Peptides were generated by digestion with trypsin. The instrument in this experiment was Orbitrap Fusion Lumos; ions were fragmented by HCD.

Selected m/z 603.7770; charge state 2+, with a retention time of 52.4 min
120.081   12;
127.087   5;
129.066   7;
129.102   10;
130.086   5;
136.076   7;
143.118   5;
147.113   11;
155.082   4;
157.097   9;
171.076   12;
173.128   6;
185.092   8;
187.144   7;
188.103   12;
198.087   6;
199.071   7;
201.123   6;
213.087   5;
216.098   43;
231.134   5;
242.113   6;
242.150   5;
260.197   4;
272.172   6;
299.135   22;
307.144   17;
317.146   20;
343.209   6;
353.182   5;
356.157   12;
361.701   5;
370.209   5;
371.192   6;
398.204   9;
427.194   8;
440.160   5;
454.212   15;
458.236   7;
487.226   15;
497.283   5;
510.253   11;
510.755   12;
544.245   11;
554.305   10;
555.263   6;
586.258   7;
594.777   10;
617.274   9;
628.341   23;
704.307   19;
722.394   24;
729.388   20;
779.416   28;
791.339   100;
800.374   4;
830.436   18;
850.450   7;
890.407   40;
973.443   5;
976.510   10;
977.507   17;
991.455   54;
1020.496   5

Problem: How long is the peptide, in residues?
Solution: Number of residues: 10.

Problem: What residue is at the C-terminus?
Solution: It is lysine (K).

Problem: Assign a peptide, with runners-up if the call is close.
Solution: TNTVSSYFC[Carbamidomethyl]K - confident

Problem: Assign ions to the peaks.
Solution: immonium F (120.081); y1-H2O (129.102); y1-NH3 (130.086); immonium Y (136.076); y1 (147.113); internal TV-CO (173.128); a2 (188.103); b2-H2O (198.087); b2-NH3 (199.071); internal TV (201.123); b2 (216.098); b3-H2O (299.135); y2 (307.144); b3 (317.146); b4-H2O (398.204); y3 (454.212); y8-H2O++ (487.226); y9-H2O++ (544.245); p-H2O++ (594.777); y4 (617.274); y5 (704.307); y6 (791.339); y7 (890.407); y8-H2O (973.443); y8 (991.455)